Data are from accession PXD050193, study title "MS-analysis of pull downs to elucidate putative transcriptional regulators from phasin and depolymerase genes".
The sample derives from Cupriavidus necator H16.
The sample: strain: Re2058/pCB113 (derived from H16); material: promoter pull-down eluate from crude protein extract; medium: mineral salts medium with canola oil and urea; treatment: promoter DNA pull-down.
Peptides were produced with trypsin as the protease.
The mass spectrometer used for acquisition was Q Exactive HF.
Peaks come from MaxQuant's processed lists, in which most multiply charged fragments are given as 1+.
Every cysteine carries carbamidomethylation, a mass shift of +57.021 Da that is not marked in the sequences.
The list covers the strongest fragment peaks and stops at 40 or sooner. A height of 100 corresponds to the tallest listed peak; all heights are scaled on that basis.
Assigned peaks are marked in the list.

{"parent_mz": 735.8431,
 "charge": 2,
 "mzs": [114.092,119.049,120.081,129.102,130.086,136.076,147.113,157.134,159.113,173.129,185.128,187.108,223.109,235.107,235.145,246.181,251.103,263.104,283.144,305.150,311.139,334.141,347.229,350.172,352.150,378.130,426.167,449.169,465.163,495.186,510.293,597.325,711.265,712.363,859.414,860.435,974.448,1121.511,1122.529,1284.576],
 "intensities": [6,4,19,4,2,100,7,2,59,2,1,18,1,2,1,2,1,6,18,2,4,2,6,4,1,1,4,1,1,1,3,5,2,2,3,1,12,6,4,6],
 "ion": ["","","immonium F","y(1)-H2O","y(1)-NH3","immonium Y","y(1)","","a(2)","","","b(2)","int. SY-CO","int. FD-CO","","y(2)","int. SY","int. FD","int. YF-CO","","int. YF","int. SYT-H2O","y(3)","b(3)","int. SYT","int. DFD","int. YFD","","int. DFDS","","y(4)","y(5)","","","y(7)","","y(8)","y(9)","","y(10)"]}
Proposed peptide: SVYFDFDSYTVK (high)
Chemical formula: C70H95N13O22 | Precursor error: +0.1 ppm | Share of listed intensity explained: 91% | Cleavages seen: 9 of 11 | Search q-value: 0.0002 | Source protein: Peptidoglycan-associated lipoprotein (opcL, Q0K7W6) | Location: 65-76 | Observed mass: 1469.672 Da | Residues the ladder does not order: S1-V2, F6-D7